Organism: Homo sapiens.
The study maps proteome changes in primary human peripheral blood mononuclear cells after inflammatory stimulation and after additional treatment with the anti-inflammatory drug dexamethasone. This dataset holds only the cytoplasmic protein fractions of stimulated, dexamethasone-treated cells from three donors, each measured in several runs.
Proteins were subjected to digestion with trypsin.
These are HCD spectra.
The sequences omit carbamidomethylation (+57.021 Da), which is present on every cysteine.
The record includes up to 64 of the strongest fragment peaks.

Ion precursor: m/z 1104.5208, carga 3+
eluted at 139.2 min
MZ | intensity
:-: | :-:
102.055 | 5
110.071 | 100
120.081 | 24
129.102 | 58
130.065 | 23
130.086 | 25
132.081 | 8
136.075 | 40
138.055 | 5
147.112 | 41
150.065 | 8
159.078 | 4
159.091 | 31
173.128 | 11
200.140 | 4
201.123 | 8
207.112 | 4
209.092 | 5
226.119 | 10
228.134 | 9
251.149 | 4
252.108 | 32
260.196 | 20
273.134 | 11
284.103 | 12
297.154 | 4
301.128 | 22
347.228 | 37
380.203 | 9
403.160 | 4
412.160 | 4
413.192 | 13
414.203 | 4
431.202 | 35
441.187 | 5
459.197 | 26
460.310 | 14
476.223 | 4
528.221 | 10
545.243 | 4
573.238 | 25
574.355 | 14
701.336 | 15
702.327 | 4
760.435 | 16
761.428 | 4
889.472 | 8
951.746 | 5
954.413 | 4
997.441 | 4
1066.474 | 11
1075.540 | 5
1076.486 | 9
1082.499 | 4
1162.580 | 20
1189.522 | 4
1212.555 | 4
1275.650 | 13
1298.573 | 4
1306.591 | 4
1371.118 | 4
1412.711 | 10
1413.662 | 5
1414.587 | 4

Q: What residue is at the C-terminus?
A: K, that is, lysine.

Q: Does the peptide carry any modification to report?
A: No, none to report.

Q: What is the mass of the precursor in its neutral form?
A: Mass (neutral) 3310.541 Da, computed as (m/z − 1.00728) × 3.

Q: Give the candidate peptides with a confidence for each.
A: GTYHNKSFFTDDDKQDHLSWEWNLSIK, 99%

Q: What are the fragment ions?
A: 110.071 = imm. H, 129.102 = y1-H2O, 147.112 = y1, 136.075 = imm. Y, 347.228 = y3, 431.202 = a4, 252.108 = internal-HN, 159.091 = imm. W, 459.197 = b4, 573.238 = b5, 130.086 = y1-NH3, 120.081 = imm. F, 301.128 = internal-YH, 1162.580 = y9, 260.196 = y2, 760.435 = y6, 701.336 = b6, 574.355 = y5, 460.310 = y4, 1275.650 = y10, 273.134 = internal-YH-CO, 173.128 = internal-LS-CO, 1066.474 = b18-H2O^2, 1412.711 = y11, 228.134 = internal-NL, 380.203 = internal-HNK, 889.472 = y7, 201.123 = internal-LS, 1075.540 = y8, 102.055 = imm. E, 441.187 = b4-H2O, 200.140 = internal-NL-CO, 1298.573 = b11, 251.149 = internal-HL, 159.078 = b2, 545.243 = a5, 403.160 = internal-SWE, 1082.499 = b9

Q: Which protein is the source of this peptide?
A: Rho GDP-dissociation inhibitor 2 (ARHGDIB, P52566), residues 170 to 196.